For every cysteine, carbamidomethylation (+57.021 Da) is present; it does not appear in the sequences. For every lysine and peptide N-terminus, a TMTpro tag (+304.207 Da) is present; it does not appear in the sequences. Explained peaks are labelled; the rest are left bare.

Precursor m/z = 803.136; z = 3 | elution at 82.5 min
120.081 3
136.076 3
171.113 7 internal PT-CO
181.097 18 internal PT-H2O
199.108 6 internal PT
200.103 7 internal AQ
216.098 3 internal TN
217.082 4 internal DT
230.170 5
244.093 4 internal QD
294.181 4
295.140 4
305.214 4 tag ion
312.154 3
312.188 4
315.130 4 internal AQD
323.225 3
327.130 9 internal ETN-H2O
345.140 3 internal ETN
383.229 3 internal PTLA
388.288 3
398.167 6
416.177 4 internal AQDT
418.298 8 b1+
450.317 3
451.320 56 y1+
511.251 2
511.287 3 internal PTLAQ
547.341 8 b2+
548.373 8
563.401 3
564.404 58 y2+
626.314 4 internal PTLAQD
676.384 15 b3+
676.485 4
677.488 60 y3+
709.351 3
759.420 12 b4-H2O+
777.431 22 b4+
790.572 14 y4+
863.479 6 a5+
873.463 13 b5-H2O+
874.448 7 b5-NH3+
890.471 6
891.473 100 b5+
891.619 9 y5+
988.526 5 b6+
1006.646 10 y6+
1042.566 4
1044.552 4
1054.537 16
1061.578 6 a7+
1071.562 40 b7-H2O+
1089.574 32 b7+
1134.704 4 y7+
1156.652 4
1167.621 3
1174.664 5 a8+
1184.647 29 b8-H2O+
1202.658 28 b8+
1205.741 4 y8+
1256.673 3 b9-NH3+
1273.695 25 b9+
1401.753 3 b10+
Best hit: IEETNPTLAQDTIIIK (prob. 99%)
Modifications: only the fixed ones; Monoisotopic mass: 2406.3867 Da; Bonds covered: 15 of 15; Protein: Sacsin (Sacs, D4A1D3); Position in protein: 1710-1725; Observed mass: 2406.386 Da; Order not shown by the fragments: none

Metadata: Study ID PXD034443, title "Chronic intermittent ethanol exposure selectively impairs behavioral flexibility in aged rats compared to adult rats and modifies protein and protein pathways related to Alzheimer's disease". The sample was prepared from Rattus norvegicus. Sample details: material: hippocampus; time: young adult (8 weeks old at start); tmt mix: ethanol gavage and water gavage rats; fraction: 22. Protease: trypsin. Mass spectrometer used: Q Exactive HF.